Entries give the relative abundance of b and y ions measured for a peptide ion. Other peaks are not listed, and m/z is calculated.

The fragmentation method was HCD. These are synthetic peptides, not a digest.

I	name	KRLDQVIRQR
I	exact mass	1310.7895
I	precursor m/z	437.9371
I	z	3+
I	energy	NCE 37
m/z (Th) | rel_int | ion
175.119 | 42 | y1
230.143 | 2 | y3++
257.161 | 9 | b4++
285.203 | 8 | b2
286.685 | 5 | y4++
303.178 | 26 | y2
321.190 | 4 | b5++
336.219 | 6 | y5++
370.724 | 5 | b6++
398.287 | 5 | b3
400.248 | 100 | y6++
457.762 | 14 | y7++
459.279 | 4 | y3
505.317 | 16 | b8++
513.314 | 78 | b4
514.304 | 83 | y8++
569.346 | 7 | b9++
572.363 | 8 | y4
641.373 | 33 | b5
671.431 | 2 | y5
740.441 | 14 | b6
853.525 | 4 | b7

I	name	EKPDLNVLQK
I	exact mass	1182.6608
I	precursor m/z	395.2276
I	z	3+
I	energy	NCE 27
m/z (Th) | rel_int | ion
147.113 | 73 | y1
244.166 | 37 | y4++
258.145 | 83 | b2
275.171 | 41 | y2
388.255 | 100 | y3
463.769 | 10 | y8++
470.225 | 12 | b4
487.324 | 45 | y4
519.285 | 18 | b9++
583.309 | 12 | b5
601.367 | 26 | y5
697.352 | 15 | b6

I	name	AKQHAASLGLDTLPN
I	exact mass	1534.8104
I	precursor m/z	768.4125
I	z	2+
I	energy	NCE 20
m/z (Th) | rel_int | ion
200.139 | 1 | b2
230.114 | 100 | y2
343.198 | 5 | y3
465.257 | 2 | b4
536.294 | 2 | b5
546.793 | 1 | b11++
597.317 | 11 | b12++
607.331 | 2 | b6
653.859 | 37 | b13++
702.386 | 6 | b14++
729.378 | 1 | y7
807.447 | 4 | b8
842.462 | 1 | y8
864.469 | 1 | b9
977.553 | 3 | b10
1092.580 | 5 | b11
1193.627 | 3 | b12
1306.711 | 69 | b13